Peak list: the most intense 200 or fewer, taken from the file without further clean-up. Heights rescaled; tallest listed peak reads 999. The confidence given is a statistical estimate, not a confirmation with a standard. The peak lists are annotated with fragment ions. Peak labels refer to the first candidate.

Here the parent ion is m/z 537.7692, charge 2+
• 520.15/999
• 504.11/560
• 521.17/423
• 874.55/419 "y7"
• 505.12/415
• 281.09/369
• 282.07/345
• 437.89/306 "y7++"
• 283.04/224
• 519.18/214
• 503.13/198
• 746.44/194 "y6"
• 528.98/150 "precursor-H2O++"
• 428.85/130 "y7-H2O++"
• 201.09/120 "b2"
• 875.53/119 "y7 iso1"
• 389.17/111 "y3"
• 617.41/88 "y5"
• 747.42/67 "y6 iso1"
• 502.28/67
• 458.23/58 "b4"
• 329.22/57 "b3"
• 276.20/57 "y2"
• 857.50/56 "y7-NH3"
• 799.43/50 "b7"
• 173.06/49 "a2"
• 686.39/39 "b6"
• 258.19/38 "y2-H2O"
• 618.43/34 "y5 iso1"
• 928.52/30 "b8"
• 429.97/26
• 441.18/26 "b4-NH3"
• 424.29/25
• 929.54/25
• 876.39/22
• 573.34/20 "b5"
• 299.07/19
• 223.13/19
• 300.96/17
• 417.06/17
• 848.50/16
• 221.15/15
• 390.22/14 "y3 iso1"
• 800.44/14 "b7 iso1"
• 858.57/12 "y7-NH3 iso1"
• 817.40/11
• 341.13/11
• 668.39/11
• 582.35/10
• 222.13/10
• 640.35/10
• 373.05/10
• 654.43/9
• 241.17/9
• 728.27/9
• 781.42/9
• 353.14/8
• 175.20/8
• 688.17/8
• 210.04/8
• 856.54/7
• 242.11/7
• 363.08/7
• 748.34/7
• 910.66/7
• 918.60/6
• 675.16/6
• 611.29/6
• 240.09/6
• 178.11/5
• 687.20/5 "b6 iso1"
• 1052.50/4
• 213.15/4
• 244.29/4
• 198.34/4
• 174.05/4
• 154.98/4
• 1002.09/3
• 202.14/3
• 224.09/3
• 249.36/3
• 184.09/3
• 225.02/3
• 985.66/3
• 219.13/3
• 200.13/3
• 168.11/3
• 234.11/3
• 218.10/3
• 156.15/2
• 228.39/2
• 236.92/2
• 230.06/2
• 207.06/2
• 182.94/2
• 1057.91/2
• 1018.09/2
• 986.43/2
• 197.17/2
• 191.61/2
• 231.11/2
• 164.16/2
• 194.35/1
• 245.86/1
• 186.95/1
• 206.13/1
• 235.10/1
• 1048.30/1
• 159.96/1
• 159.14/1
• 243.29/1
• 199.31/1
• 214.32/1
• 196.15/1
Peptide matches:
#1 AEQEDIIEK (confidence 0.99)
Modified residues: none | Chemical formula: C45H75N11O19 | Calculated monoisotopic mass: 1073.5241 Da | Error: -0.2 ppm | Share of listed intensity explained: 34% | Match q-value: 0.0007 | Protein match: SWI/SNF complex subunit SWI3 (SWI3, P32591) | Protein positions: 245-253 | Measured neutral mass: 1073.524 Da

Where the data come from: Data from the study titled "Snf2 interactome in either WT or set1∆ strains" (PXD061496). The specimen is from Saccharomyces cerevisiae. The sample: material: Snf2-GFP affinity purification; extract: GFP nanobody pull-down, in-gel trypsin digest. Proteins were proteolysed with trypsin. Data acquired on Orbitrap Fusion. Expect fragment mass errors of up to 0.5 m/z.